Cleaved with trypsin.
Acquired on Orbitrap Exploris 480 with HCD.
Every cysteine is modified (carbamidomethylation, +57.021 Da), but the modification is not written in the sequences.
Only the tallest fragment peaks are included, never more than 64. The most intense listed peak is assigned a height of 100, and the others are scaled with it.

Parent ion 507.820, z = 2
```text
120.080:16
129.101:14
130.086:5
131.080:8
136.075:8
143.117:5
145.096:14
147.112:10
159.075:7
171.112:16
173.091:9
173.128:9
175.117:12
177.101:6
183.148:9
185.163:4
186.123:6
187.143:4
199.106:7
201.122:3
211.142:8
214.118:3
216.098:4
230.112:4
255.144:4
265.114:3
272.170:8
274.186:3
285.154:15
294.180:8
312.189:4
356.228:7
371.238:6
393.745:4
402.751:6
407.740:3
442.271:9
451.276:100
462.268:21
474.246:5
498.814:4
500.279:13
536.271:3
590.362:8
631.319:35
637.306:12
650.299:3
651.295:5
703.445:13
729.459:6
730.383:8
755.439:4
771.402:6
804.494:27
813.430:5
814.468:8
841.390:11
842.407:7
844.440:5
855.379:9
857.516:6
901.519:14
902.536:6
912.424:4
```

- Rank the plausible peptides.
  1. IPTLKPAFK [confident, 99%]

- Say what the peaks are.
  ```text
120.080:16 imm(F)
129.101:14 y1-H2O
130.086:5 y1-NH3
131.080:8 n/a
136.075:8 n/a
143.117:5 n/a
145.096:14 n/a
147.112:10 y1
159.075:7 n/a
171.112:16 int(PT-CO)
173.091:9 n/a
173.128:9 n/a
175.117:12 n/a
177.101:6 n/a
183.148:9 a2
185.163:4 n/a
186.123:6 n/a
187.143:4 n/a
199.106:7 int(PT)
201.122:3 n/a
211.142:8 b2
214.118:3 n/a
216.098:4 n/a
230.112:4 n/a
255.144:4 n/a
265.114:3 n/a
272.170:8 n/a
274.186:3 n/a
285.154:15 n/a
294.180:8 y2
312.189:4 b3
356.228:7 n/a
371.238:6 n/a
393.745:4 y7-H2O 2+
402.751:6 y7 2+
407.740:3 n/a
442.271:9 y8-H2O 2+
451.276:100 y8 2+
462.268:21 y4
474.246:5 n/a
498.814:4 p-H2O 2+
500.279:13 n/a
536.271:3 n/a
590.362:8 y5
631.319:35 n/a
637.306:12 n/a
650.299:3 n/a
651.295:5 n/a
703.445:13 y6
729.459:6 n/a
730.383:8 n/a
755.439:4 n/a
771.402:6 n/a
804.494:27 y7
813.430:5 n/a
814.468:8 n/a
841.390:11 n/a
842.407:7 n/a
844.440:5 n/a
855.379:9 n/a
857.516:6 n/a
901.519:14 n/a
902.536:6 n/a
912.424:4 n/a
```